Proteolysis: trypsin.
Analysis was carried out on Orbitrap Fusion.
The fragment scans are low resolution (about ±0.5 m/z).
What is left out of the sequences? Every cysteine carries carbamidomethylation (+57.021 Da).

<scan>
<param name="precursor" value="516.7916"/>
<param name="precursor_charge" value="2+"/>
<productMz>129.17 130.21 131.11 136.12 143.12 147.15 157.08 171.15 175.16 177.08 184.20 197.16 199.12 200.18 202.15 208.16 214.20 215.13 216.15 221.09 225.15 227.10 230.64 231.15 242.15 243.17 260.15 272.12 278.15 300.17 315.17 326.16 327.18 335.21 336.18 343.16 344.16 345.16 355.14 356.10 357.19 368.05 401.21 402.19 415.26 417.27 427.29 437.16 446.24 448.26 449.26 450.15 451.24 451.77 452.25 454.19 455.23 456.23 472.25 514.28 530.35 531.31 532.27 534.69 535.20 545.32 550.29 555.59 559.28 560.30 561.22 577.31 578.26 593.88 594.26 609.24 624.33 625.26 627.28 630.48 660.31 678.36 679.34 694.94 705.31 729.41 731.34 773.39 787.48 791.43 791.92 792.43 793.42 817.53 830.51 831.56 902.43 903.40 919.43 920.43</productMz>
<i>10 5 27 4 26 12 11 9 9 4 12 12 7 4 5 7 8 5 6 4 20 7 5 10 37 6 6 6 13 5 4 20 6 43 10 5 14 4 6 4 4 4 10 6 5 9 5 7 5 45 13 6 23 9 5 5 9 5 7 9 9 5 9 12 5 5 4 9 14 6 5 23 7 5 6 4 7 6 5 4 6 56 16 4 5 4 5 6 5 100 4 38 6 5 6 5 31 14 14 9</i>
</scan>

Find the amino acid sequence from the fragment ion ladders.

In neutral form, the 2+ precursor at m/z 516.7916 has a mass of 1031.569 Da.

y series (read from the C-terminus; start 19.018, water plus a proton):
y1 147.15: +128.13 = K/Q
y2 278.15: +131.00 = M
y3 335.21: +57.06 = G
y4 448.26: +113.05 = L/I
y5 577.31: +129.05 = E
y6 678.36: +101.05 = T
y7 791.43: +113.07 = L/I
y8 919.43: +128.00 = K/Q
What remains between the final y ion and the whole peptide (MH+)? 113.15 = L/I

Start at 1.007 (a proton) and follow the b series from the N-terminus:
b2 242.15: +241.14 = a gap (could be K/Q + L/I, in either order)
b3 355.14: +112.99 = L/I

The peptide in the match is IQITEIGMK, at 1031.569 Da by calculation. These steps cannot tell L from I or K from Q.

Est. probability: 99%
Labelled peaks: 129.17 is y1-18, 147.15 is y1, 214.20 is a2, 225.15 is b2-17, 242.15 is b2, 260.15 is y2-18, 278.15 is y2, 335.21 is y3, 355.14 is b3, 448.26 is y4, 449.26 is y4 M+1, 559.28 is y5-18, 577.31 is y5, 578.26 is y5 M+1, 660.31 is y6-18, 678.36 is y6, 679.34 is y6 M+1, 773.39 is y7-18, 791.43 is y7, 902.43 is y8-17, 903.40 is y8-17 M+1, 919.43 is y8, 920.43 is y8 M+1